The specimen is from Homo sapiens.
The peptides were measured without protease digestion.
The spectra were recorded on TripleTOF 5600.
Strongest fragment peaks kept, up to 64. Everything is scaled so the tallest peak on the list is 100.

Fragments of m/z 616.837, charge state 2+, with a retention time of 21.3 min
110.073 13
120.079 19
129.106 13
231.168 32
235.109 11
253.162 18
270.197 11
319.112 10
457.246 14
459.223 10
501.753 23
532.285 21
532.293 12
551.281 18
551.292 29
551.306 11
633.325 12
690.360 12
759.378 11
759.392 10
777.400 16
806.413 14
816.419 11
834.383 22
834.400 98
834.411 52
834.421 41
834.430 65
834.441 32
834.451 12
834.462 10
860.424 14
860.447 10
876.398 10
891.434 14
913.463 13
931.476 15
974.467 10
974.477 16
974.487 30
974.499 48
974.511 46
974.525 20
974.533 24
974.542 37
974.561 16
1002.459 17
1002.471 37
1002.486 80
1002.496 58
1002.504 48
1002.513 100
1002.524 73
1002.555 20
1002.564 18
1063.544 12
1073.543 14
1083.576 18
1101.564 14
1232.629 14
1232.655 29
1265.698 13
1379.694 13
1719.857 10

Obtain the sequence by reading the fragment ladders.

The precursor at m/z 616.837, charge 2+, has a neutral mass of 1231.659 Da.

b series from the N-terminal end, starting value H+ (1.007):
b2 270.197: +269.190 = a gap (could be L/I + R, in either order)
b4 532.285: +262.088 = a gap (could be D + F, or M + M, in either order)
b5 633.325: +101.040 = T
b6 690.360: +57.035 = G
b7 777.400: +87.040 = S
b8 834.411: +57.011 = G
b9 931.476: +97.065 = P
b10 1002.504: +71.028 = A
b11 1101.564: +99.060 = V
How far from the last b ion to MH+ minus water? 113.09 = L/I

Reading, N- to C-terminus: (269.190 Da)(262.088 Da)TGSGPAVL (unresolved stretches are given as masses). I and L are not distinguished.

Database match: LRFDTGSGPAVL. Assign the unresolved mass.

Gap 269.190 -> LR (269.185)
Gap 262.088 -> FD (262.095)
The whole peptide comes to 1231.656 Da, against 1231.659 measured.

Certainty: confident, 99%
Marked peaks:
m/z 120.079: imm(F)
m/z 231.168: y2
m/z 253.162: b2-NH3
m/z 270.197: b2
m/z 501.753: b10(2+)
m/z 532.285: b4
m/z 551.292: b11(2+)
m/z 633.325: b5
m/z 690.360: b6
m/z 759.378: b7-H2O
m/z 777.400: b7
m/z 806.413: a8
m/z 816.419: y9
m/z 834.411: b8
m/z 913.463: b9-H2O
m/z 931.476: b9
m/z 974.511: a10
m/z 1002.504: b10
m/z 1083.576: b11-H2O
m/z 1101.564: b11